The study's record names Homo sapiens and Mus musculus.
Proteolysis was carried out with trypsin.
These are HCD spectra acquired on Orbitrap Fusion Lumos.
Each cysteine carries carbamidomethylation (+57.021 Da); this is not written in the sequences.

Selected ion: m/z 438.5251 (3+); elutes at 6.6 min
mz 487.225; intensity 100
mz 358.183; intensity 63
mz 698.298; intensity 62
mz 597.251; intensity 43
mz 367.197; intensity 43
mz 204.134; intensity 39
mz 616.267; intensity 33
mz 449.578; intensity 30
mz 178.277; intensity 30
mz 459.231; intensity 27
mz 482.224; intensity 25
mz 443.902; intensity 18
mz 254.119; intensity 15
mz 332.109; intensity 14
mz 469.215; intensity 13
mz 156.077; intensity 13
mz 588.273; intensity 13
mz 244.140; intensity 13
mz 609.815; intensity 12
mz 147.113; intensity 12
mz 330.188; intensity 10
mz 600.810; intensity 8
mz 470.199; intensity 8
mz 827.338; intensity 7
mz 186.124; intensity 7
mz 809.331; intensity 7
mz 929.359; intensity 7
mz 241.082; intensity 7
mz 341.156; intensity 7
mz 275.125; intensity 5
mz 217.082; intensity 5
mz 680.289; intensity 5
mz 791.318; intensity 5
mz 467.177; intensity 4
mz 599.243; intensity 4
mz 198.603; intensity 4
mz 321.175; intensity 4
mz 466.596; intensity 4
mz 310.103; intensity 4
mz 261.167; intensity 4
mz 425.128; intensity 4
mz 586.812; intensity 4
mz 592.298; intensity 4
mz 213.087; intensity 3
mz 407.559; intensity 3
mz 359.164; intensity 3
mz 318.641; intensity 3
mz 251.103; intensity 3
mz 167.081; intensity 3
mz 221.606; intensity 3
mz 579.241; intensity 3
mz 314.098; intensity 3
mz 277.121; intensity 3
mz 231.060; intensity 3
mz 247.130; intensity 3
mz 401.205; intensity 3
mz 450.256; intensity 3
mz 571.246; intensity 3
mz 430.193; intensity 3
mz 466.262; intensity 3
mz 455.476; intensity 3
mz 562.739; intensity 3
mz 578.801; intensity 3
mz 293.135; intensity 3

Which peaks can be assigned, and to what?
147.113: y1 | 204.134: y2 | 367.197: y3 | 482.224: y4 | 597.251: y5 | 698.298: y6 | 827.338: y7 | 244.140: b2 | 358.183: b3 | 487.225: b4 | 616.267: b5 | 359.164: b6++ | 186.124: y2-H2O | 680.289: y6-H2O | 809.331: y7-H2O | 341.156: b3-NH3 | 469.215: b4-H2O | 470.199: b4-NH3 | 599.243: b5-NH3 | 929.359: b8-H2O | 330.188: a3 | 459.231: a4 | 588.273: a5 | 217.082: int(TD) | 231.060: int(DD) | 314.098: int(TDD-H2O) | 332.109: int(TDD)

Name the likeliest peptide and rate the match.
RSNEETDDYGK (very high, 99%)

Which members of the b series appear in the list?
b2, b3, b4, b5 and b6.

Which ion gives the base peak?
The ion at m/z 487.225 is b4, corresponding to the first 4 residues (RSNE), charge 1+.